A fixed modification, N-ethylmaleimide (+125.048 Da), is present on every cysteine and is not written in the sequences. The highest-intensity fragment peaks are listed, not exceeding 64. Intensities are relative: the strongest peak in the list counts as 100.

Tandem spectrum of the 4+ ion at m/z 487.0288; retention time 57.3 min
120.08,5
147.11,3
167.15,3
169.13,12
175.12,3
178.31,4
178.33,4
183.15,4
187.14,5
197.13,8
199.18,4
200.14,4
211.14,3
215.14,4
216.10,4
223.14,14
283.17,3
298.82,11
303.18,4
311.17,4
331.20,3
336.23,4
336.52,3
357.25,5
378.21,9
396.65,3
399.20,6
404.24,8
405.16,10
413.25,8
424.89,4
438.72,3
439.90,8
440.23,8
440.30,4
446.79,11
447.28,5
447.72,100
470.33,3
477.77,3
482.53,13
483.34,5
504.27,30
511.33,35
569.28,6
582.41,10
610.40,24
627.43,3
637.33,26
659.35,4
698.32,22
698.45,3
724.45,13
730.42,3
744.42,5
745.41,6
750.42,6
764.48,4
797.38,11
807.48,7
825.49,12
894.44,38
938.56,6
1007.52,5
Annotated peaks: y1 +R at 175.12; y3 +GA at 303.18; y4 +H at 440.23; y5 +E at 569.28; y6 +E at 698.32; y7 +V at 797.38; y7^2+ at 399.20; y8 +P at 894.44; y8^2+ at 447.72; y8^3+ at 298.82; y9 +I at 1007.52; y9^2+ at 504.27; y9^3+ at 336.52; b4 at 440.30; b5 +A at 511.33; b6 +V at 610.40; b7 +N at 724.45; b8 +T at 825.49; b8^2+ at 413.25; y8-H2O^2+ at 438.72; y12-H2O^2+ at 659.35; b8-H2O at 807.48; b8-H2O^2+ at 404.24; a5 at 483.34; a6 at 582.41; precursor-H2O^4+ at 482.53; int. PV-CO at 169.13; int. IP-CO at 183.15; int. TI-CO at 187.14; int. PV at 197.13; int. IP at 211.14; int. TI at 215.14; int. NT at 216.10
Suggested sequence: RLIGAVNTIIPVEEHGAR
Match probability: 0.99
Molecular formula: C85H145N27O25
Calculated mass: 1944.0905 Da
Order not shown by the fragments: R1-G4, G16-A17

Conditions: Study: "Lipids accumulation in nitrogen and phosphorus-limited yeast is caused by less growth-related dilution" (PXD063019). The study's record names Yarrowia lipolytica and Rhodotorula toruloides. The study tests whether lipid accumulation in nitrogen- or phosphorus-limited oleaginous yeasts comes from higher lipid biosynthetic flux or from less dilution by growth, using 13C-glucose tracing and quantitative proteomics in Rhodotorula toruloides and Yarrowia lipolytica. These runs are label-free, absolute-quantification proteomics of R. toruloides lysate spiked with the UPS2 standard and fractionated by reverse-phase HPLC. Proteolytic enzyme: trypsin. Peptide fragmentation: HCD.